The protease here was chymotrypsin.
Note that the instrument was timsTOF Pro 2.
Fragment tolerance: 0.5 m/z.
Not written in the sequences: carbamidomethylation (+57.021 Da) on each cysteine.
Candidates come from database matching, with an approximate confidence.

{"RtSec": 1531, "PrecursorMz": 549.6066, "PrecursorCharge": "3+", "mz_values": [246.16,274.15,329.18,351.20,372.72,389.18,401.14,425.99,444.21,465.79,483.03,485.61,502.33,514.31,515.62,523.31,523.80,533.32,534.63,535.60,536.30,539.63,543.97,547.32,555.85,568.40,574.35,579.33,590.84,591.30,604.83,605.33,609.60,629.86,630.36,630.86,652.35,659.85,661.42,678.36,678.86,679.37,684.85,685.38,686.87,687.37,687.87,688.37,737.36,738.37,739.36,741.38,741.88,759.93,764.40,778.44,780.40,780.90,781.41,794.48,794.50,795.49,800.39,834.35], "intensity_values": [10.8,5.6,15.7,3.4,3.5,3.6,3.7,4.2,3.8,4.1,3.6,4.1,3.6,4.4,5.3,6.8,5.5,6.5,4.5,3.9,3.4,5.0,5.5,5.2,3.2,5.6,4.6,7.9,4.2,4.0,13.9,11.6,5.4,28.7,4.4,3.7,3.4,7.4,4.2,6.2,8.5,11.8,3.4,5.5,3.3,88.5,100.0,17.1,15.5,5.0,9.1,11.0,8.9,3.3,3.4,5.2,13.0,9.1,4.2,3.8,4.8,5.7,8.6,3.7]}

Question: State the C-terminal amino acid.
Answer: Phenylalanine [F].

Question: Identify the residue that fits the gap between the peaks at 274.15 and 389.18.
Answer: gap=115.03; residue=aspartate (D); residue mass=115.03

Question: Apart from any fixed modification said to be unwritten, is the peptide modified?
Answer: The answer is no.

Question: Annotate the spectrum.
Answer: y2 (329.18), y3 (444.21), y5 (685.38), y6 (800.39), y10^2 (629.86), y11^2 (687.37), y12^2 (780.40), b2 (274.15), b3 (389.18), b5 (591.30), b12^2 (741.38), a2 (246.16)

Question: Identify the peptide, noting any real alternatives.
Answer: SWDTTKKDLKDYF
Confidence in the match: confident

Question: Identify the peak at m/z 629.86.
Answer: Peak at m/z 629.86, assigned y10^2: the last 10 residues (TTKKDLKDYF), charge 2+.

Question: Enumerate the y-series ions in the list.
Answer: y2, y3, y5, y6, y10, y11 and y12.

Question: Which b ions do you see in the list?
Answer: b2, b3, b5 and b12.

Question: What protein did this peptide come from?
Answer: Heterogeneous nuclear ribonucleoprotein D0 (HNRNPD, Q14103), residues 105 to 117.